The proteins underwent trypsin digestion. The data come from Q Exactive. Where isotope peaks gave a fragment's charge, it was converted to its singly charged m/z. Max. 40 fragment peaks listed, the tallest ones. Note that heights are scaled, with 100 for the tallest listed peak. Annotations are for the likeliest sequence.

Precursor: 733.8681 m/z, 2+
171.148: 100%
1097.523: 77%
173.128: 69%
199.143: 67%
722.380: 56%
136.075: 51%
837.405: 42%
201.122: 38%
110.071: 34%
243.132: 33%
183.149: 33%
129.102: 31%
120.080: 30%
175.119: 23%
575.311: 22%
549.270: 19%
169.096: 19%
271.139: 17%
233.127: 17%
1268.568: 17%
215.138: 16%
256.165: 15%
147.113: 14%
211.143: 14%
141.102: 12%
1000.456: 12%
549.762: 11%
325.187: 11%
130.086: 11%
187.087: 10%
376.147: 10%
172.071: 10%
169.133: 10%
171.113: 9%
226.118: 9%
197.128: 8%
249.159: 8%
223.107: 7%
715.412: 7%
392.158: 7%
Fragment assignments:
175.119  y1+ +R
575.311  y5+
722.380  y6+ +F
837.405  y7+ +D
1097.523  y9+ +PY
549.270  y9++
199.143  b2+ +VV
256.165  b3+ +G
171.148  a2+
172.071  internal GN
197.128  internal TI-H2O
215.138  internal TI
271.139  internal VGN
376.147  internal PYD
120.080  immonium F
136.075  immonium Y
First choice: VVGNPYDFGETIR
Posterior probability: 0.99
PTMs: none; Formula: C66H99N17O21; Monoisotopic mass: 1465.7201 Da; Mass error: +1.0 ppm; Share of listed intensity explained: 56%; Bond coverage: 7 of 12; Observed mass: 1465.722 Da